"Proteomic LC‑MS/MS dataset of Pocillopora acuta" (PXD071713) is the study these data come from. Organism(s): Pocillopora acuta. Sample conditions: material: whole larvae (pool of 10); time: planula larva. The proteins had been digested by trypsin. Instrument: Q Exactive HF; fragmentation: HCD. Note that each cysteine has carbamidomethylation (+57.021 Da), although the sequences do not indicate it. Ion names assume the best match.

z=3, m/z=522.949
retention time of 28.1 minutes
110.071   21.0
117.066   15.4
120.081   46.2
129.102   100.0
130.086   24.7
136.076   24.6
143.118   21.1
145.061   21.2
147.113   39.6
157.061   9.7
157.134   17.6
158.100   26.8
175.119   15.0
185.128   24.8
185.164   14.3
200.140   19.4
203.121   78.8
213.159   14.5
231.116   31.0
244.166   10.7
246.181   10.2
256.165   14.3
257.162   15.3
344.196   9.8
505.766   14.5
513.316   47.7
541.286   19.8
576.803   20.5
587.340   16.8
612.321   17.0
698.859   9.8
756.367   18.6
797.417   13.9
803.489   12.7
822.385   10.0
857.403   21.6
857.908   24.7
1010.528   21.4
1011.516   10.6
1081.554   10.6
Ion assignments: 147.113 y1 +K; 246.181 y2 +V; 797.417 y7; 1010.528 y10 +GGV; 505.766 y10²⁺; 1081.554 y11 +A; 541.286 y11²⁺; 576.803 y12²⁺ +A; 612.321 y13²⁺ +A; 231.116 b2 +MV; 344.196 b3 +L; 129.102 y1-H2O; 130.086 y1-NH3; 203.121 a2; 256.165 int. LAA; 110.071 Imm-H
ID: MVLAAAGGVDHDALVK
Confidence: 99%
Next best: n/a
Mods: none
Molecular formula: C68H115N19O21S
Protein: Mitochondrial-processing peptidase subunit beta (pdam_00016064, A0A3M6TVL9)
Precursor neutral mass: 1565.825 Da
Stretches of unproven order: M1-V2, G7-V9, D10-L14